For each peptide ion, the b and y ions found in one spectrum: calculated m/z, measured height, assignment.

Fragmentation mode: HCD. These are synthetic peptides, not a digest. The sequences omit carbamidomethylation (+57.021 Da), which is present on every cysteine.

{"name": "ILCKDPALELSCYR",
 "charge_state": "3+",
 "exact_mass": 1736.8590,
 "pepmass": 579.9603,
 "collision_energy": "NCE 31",
 "mz": [585.245,698.329,827.372,798.418,498.213,756.353,1108.546,227.175,940.456,630.328,1040.544,911.502,338.182,175.119,293.126,399.713,364.194,520.776,812.895,349.668,387.206,676.337,1223.573,456.255,1011.493,554.776,727.381,315.668,515.301,470.731],
 "y": [100.00,73.00,52.98,43.99,25.00,21.00,20.00,18.99,18.01,16.00,16.00,13.00,11.00,10.00,8.00,8.00,7.00,7.00,7.00,6.00,6.00,6.00,6.00,5.00,4.00,3.00,3.00,2.00,2.00,1.00],
 "assignment": ["y4","y5","y6","b7","y3","y12++","y9","b2","y7","b5","b9","b8","y2","y1","y4++","b7++","b6++","b9++","y13++","y5++","b3","y11++","y10","b8++","y8","y9++","b6","b5++","b4","y7++"]}

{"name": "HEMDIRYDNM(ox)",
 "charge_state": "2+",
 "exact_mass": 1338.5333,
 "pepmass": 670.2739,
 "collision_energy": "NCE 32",
 "mz": [267.109,1073.439,827.372,1202.482,513.176,530.729,942.399,587.751,166.053,1060.452,398.149,280.096,626.260,714.288,1174.495,391.684,782.361,473.216,395.123,558.186],
 "y": [100.00,50.00,38.99,37.99,30.00,20.00,13.00,10.00,9.00,9.00,7.00,6.00,6.00,6.00,5.00,3.00,3.00,2.00,1.00,1.00],
 "assignment": ["b2","y8","y6","y9","b4","b8++","y7","b9++","y1","b8","b3","y2","b5","y5","b9","b6++","b6","b7++","y3","y4"]}

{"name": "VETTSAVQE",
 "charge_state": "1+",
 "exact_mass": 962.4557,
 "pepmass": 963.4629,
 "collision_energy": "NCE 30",
 "mz": [589.283,276.119,229.118,330.166,688.351,375.187,431.214,518.246,634.304,816.410],
 "y": [100.00,91.50,59.33,47.46,40.67,33.89,16.94,16.94,11.87,10.17],
 "assignment": ["b6","y2","b2","b3","b7","y3","b4","b5","y6","b8"]}

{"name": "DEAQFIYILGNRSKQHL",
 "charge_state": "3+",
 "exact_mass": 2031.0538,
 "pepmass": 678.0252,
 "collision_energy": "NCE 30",
 "mz": [794.952,245.077,664.875,721.417,894.499,858.981,269.161,316.114,939.512,583.344,1052.596,526.802,444.173,1328.743,470.260,591.241,1165.680,397.219,612.346,882.490,525.314,132.102,1441.827],
 "y": [100.00,96.00,66.02,56.01,49.00,35.01,27.00,27.00,18.99,17.00,17.00,15.00,12.00,11.00,9.00,8.00,8.00,5.00,3.00,3.00,2.00,1.00,1.00],
 "assignment": ["y13++","b2","y11++","y12++","y15++","y14++","y2","b3","y8","y10++","y9","y9++","b4","y11","y8++","b5","y10","y3","y5","y7","y4","y1","y12"]}

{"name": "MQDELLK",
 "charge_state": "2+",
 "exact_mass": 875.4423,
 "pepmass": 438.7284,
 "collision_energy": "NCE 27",
 "mz": [617.350,745.409,147.113,260.106,260.197,502.324,373.281,373.208,375.133,504.176],
 "y": [100.00,89.01,28.00,23.00,18.01,14.00,10.00,5.00,4.00,4.00],
 "assignment": ["y5","y6","y1","b2","y2","y4","y3","y6++","b3","b4"]}

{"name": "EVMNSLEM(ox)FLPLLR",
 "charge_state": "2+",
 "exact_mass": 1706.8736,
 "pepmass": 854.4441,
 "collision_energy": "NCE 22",
 "mz": [498.340,1210.548,740.389,1034.570,611.424,905.528,175.119,758.492,1147.654,1234.686,1097.464,229.118,288.203,674.868,561.234,674.318,1348.729,360.159,474.202,803.360,950.396,401.287,1533.769,1479.770],
 "y": [100.00,25.00,18.99,17.00,12.00,10.00,9.00,8.00,7.00,7.00,6.00,5.00,5.00,5.00,4.00,4.00,4.00,3.00,3.00,3.00,3.00,2.00,2.00,1.00],
 "assignment": ["y4","b10","y12++","y8","y5","y7","y1","y6","y9","y10","b9","b2","y2","y11++","b5","b6","y11","b3","b4","b7","b8","y3","b13","y12"]}